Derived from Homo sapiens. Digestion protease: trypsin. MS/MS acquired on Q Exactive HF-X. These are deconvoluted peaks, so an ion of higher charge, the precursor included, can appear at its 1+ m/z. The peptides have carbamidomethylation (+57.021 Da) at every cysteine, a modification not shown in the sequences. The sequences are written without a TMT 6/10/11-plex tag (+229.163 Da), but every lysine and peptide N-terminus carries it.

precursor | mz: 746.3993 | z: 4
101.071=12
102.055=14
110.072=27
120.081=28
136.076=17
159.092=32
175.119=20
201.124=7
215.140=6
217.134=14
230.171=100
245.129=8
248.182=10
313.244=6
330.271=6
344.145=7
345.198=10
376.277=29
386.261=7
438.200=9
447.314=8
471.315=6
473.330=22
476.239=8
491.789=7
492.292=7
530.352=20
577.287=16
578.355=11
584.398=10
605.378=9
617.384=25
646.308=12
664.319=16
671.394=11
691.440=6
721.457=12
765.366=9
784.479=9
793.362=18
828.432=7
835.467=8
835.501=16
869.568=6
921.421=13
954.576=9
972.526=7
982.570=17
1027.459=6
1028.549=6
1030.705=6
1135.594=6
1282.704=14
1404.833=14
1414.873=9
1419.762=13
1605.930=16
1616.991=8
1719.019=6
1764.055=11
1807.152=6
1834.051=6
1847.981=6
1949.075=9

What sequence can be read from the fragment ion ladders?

With a charge of 4+, the precursor at m/z 746.3993 amounts to 2981.568 Da as a neutral molecule.

y ladder, starting at 19.018 for water plus a proton, read from the C-terminus:
y1 175.119: +156.101 = R
y 492.292: +317.173 = a gap, left open
y 605.378: +113.086 = L/I
y 835.467: +230.089 = a gap that may be E + T, or M + V (this step gives no order)
y 972.526: +137.059 = H
y 1135.594: +163.068 = Y
y 1605.930: +470.336 = a gap that may be K(+229.16) + L/I (this step gives no order)
y 1719.019: +113.089 = L/I
y 1834.051: +115.032 = D
y 1949.075: +115.024 = D
Subtract the last y ion from the whole peptide (MH+): 1033.50 = a gap, left open

b ladder (N-terminus first), start = proton (1.007):
b1 345.198: +344.191 = D with the terminal +229.16
b2 476.239: +131.041 = M
b3 577.287: +101.048 = T
b4 664.319: +87.032 = S
b5 793.362: +129.043 = E
b6 921.421: +128.059 = Q
b 1847.981: +926.560 = a gap, left open

The complement of y 1949.075 lies 113.09 from b 921.421: L/I

Reading, N- to C-terminus: DMTSEQLDDL(470.336 Da)YH(230.089 Da)L(317.173 Da)R (unresolved stretches are given as masses). Read L as L or I.

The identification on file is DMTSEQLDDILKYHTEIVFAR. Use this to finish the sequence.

The gap of 470.336 is LK[TMT6plex], calculated 470.342.
The gap of 230.089 is TE, calculated 230.090.
The gap of 317.173 is VFA, calculated 317.174.
Total: 2981.557 Da calculated, 2981.568 Da from the precursor.

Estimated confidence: 0.99
Fragment ions:
m/z 101.071: immonium Q
m/z 102.055: immonium E
m/z 110.072: immonium H
m/z 120.081: immonium F
m/z 136.076: immonium Y
m/z 175.119: y(1)
m/z 230.171: whole tag
m/z 344.145: int LDD
m/z 345.198: b(1)
m/z 476.239: b(2)
m/z 492.292: y(4)
m/z 577.287: b(3)
m/z 605.378: y(5)
m/z 646.308: b(4)-H2O
m/z 664.319: b(4)
m/z 765.366: a(5)
m/z 793.362: b(5)
m/z 835.467: y(7)
m/z 921.421: b(6)
m/z 972.526: y(8)
m/z 1135.594: y(9)
m/z 1605.930: y(11)
m/z 1719.019: y(12)
m/z 1834.051: y(13)
m/z 1847.981: b(12)
m/z 1949.075: y(14)